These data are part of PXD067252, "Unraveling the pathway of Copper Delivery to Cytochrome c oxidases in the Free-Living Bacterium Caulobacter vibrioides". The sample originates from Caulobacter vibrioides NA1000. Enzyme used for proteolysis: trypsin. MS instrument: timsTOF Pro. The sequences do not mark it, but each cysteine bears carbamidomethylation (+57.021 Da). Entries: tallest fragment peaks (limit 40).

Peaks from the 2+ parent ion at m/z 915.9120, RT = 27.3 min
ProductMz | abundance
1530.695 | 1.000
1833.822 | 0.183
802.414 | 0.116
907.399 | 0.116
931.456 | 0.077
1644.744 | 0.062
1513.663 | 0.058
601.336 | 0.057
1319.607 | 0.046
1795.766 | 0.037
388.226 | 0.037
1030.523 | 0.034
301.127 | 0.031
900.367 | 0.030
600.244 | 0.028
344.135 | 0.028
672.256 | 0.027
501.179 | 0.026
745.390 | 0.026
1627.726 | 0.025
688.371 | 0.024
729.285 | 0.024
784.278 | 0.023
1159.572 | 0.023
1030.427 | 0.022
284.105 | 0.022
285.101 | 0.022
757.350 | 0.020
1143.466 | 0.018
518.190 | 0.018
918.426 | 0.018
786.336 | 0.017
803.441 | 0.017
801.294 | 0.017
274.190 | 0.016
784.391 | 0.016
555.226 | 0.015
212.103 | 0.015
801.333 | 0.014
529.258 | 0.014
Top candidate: WNPNCEVEGGSNVNVR (0.99)
Modifications: only the fixed ones | Monoisotopic mass: 1829.8115 Da | Error: -1.1 ppm | Backbone bonds with an ion: 12 of 15 | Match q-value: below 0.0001 | Protein: TolA protein (tolA, A0A0H3CD06) | Order taken from the database: P3-N4, N12-V13, V15-R16
Fragment matches: y2 274.19 | y3 388.23 | y5 601.34 | y6 688.37 | y7 745.39 | y8 802.41 | y9 931.46 | y10 1030.52 | y11 1159.57 | y12 1319.61 | y14 1530.70 | y15 1644.74 | b2 301.13 | b5 672.26 | b6 801.29 | b7 900.37 | b10 1143.47 | y8-H2O 784.39 | y14-NH3 1513.66 | y14-NH3(2+) 757.35 | y15-NH3 1627.73 | b2-NH3 284.11 | b6-NH3 784.28 | precursor-NH3(2+) 907.40 | int NP 212.10 | int CEVE 518.19 | int PNCEV 600.24 | int PNCEVE 729.29